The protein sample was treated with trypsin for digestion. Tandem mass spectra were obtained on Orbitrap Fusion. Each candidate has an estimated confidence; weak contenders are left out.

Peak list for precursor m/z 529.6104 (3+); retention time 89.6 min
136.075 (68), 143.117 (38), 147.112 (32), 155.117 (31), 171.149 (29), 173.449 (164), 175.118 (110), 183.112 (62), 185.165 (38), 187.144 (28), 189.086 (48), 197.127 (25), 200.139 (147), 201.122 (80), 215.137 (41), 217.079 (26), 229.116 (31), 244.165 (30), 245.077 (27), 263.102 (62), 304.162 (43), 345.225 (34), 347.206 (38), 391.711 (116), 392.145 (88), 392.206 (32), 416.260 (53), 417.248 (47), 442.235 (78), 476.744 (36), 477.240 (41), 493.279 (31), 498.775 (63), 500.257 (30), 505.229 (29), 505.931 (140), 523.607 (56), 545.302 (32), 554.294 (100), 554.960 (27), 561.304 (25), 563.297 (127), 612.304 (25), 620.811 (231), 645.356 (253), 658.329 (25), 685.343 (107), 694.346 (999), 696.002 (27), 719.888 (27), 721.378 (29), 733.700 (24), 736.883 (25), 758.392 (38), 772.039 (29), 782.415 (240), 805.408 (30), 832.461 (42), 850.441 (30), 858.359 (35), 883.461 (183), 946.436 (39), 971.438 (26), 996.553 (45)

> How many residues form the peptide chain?
Peptide length = 13 residues.

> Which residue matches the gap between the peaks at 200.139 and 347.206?
The spacing comes out at 147.067. That corresponds to phenylalanine (F), residue mass 147.068.

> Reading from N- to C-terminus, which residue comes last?
R (arginine).

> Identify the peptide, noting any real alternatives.
AKFDELTHDLIER (99%)

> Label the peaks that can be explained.
y1 +R at 175.118, y2 +E at 304.162, y3 +I at 417.248, y5 +DL at 645.356, y6 +H at 782.415, y6^2 at 391.711, y7 +T at 883.461, y7^2 at 442.235, y8 +L at 996.553, y8^2 at 498.775, y9^2 +E at 563.297, y10^2 +D at 620.811, y11^2 +F at 694.346, y12^2 +K at 758.392, y12^3 at 505.931, b2 +AK at 200.139, b3 +F at 347.206, b7 at 805.408, y9-H2O^2 at 554.294, y10-NH3^2 at 612.304, y11-H2O^2 at 685.343, b2-NH3 at 183.112, p-H2O^3 at 523.607, internal LT-CO at 187.144, internal LT-H2O at 197.127, internal DL-CO at 201.122, internal LT at 215.137, internal DL at 229.116, internal DE at 245.077, internal FD at 263.102, internal FDE at 392.145, internal FDEL at 505.229